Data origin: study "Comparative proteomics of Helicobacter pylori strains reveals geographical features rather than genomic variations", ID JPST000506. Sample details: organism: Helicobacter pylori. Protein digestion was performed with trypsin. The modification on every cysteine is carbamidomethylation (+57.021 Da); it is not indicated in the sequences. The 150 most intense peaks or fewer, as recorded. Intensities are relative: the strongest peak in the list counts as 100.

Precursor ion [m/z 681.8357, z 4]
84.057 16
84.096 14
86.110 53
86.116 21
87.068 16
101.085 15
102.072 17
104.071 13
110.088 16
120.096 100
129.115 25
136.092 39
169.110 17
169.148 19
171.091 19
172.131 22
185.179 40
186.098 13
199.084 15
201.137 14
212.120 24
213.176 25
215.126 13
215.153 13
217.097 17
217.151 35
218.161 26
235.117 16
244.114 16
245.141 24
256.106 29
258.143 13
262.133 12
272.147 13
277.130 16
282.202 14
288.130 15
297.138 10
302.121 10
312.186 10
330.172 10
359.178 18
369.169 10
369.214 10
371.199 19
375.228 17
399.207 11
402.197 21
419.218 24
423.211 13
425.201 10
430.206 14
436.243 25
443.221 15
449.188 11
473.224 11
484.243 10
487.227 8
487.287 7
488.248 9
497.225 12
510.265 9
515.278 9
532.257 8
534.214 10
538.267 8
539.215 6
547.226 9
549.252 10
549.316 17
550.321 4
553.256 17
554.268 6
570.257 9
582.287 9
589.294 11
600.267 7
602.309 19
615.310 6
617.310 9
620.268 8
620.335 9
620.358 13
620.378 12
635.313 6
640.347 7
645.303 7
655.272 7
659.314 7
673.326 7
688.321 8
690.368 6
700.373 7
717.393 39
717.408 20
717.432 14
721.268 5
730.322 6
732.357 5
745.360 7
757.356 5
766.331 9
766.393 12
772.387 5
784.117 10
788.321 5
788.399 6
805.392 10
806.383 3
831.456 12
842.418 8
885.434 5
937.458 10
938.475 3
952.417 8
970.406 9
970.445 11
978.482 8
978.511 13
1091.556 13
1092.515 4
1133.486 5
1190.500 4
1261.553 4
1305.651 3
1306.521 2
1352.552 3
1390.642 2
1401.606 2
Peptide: KGSQSFMFGYGAGTDVLFNPAIFNR
Probability correct: 0.90
Molecular formula: C125H182N32O35S
Calculated monoisotopic mass: 2723.3166 Da
Intensity explained: 15%
Cleavages seen: 15 of 24
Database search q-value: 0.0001
Annotation: y3 = 436.243 | y4 = 549.316 | y5 = 620.358 | y6 = 717.408 | y7 = 831.456 | y8 = 978.511 | y9 = 1091.556 | y11 = 1305.651 | b5 = 488.248 | b6 = 635.313 | b7 = 766.331 | b9 = 970.445 | b10 = 1133.486 | b11 = 1190.500 | b12 = 1261.553 | y2-NH3 = 272.147 | y3-NH3 = 419.218 | y6-NH3 = 700.373 | b6-H2O = 617.310 | b9-H2O = 952.417 | b14-H2O = 1401.606 | b18-H2O²⁺ = 938.475 | immonium R = 129.115 | y4 isotope = 550.321